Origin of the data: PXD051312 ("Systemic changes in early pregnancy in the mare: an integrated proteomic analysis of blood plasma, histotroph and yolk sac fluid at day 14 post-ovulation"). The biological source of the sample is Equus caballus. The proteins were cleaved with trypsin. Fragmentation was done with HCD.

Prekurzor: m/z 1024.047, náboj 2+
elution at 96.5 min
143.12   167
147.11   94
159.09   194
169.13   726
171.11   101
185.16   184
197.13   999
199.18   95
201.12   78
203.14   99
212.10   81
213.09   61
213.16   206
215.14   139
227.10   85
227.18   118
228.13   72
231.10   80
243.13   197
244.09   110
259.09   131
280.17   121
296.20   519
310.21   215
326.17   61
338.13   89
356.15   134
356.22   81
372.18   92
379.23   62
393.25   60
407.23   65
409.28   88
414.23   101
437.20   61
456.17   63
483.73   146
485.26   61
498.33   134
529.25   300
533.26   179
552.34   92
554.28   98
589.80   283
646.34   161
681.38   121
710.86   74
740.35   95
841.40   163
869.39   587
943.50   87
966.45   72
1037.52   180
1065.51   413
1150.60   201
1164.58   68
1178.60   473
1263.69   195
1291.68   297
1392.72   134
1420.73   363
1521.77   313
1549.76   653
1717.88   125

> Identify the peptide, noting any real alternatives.
AWRDPNEPVLLEEPVVLA
Match confidence: near certain, 99%

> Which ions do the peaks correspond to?
y2 203.14, y5 498.33, b3 414.23, b4 529.25, b6 740.35, b7 869.39, b9 1065.51, b9^2 533.26, b10 1178.60, b10^2 589.80, b11 1291.68, b11^2 646.34, b12 1420.73, b12^2 710.86, b13 1549.76, a7 841.40, a9 1037.52, a10 1150.60, a11 1263.69, a12 1392.72, a13 1521.77, int(PVV) 296.20, int(PVL) 310.21, int(EPV) 326.17, int(EEP-H2O) 338.13, int(EEP) 356.15, int(LLE) 356.22, int(LEE) 372.18, int(PVVL) 409.28, int(DPNE) 456.17, int(LLEE) 485.26, int(PVLLE) 552.34, int(PVLLEE) 681.38, immonium W 159.09

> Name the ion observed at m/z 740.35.
m/z: 740.35 | Ion: b6 | Description: the first 6 residues (AWRDPN), charge 1+

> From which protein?
Aldo-keto reductase family 1 member A1 (AKR1A1, K9K2L1), residues 218 to 235; the same sequence is also encoded elsewhere (other genes: 1).

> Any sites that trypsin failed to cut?
1; cleavage was missed after R3.

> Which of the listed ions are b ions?
b3, b4, b6, b7, b9, b10, b11, b12 and b13.